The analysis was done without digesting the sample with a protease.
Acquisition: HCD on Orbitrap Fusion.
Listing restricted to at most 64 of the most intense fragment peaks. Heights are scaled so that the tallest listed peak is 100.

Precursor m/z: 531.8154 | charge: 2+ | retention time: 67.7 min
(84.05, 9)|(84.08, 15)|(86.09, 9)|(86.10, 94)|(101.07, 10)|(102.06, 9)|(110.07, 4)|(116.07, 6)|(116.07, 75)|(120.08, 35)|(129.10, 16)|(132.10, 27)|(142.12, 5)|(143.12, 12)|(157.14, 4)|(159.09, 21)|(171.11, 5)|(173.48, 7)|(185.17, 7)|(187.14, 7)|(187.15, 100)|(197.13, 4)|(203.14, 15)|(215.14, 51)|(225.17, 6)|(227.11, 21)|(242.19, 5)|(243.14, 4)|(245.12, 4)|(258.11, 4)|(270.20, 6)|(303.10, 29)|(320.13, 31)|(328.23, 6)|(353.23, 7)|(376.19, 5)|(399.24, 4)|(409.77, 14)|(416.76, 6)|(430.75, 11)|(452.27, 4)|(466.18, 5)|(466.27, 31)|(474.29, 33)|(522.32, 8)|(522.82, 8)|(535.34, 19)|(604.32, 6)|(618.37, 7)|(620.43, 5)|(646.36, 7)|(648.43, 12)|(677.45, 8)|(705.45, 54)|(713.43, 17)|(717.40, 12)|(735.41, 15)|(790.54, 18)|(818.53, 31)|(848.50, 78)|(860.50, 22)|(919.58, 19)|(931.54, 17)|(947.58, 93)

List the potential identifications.
1. TIIKEQFAL	0.99

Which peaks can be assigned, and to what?
imm. E-18 84.05
imm. K-17 84.08
imm. L/I 86.10
imm. Q 101.07
imm. E 102.06
imm. F 120.08
y1 132.10
a2 187.15
b2-18 197.13
y2 203.14
b2 215.14
int. IK 242.19
int. EQ 258.11
b3 328.23
b7^2 430.75
b8^2 466.27
precursor-18^2 522.82
b6 713.43
y6-18 717.40
y6 735.41
y7 848.50
b7 860.50
b8 931.54

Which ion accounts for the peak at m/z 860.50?
The signal at m/z 860.50 corresponds to b7, namely the first 7 residues (TIIKEQF), charge 1+.

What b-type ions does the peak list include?
b2, b3, b6, b7 and b8.